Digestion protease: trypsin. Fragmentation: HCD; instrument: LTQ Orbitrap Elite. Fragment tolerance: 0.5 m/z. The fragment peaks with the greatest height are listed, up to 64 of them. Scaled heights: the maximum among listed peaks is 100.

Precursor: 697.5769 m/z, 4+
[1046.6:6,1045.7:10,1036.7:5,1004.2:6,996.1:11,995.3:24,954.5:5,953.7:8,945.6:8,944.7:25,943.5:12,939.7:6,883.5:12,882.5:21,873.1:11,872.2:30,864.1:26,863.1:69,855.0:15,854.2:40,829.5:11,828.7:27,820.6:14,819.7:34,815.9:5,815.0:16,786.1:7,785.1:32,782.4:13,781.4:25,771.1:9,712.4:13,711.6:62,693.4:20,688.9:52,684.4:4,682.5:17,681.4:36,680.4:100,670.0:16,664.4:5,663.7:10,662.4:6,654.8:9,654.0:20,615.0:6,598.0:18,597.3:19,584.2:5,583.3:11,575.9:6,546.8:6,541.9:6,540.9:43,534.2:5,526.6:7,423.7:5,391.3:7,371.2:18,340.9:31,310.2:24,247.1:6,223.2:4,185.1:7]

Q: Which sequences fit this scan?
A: GADRASGDNVHIIDFSSYTTPGTDYK (99%)

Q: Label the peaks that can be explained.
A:
310.2 → y2
583.3 → y5
680.4 → y6
340.9 → y6++
781.4 → y7
391.3 → y7++
882.5 → y8
854.2 → y15++
943.5 → b10
540.9 → b11++
654.0 → b13++
711.6 → b14++
785.1 → b15++
828.7 → b16++
872.2 → b17++
953.7 → b18++
1004.2 → b19++
670.0 → b19+++
662.4 → y6-H2O
819.7 → b16-H2O++
863.1 → b17-H2O++
944.7 → b18-H2O++
597.3 → b7-H2O or b12++
1045.7 → y9 or b20-H2O++
693.4 → precursor-H2O++++
584.2 → y5 M+1
681.4 → y6 M+1
782.4 → y7 M+1
883.5 → y8 M+1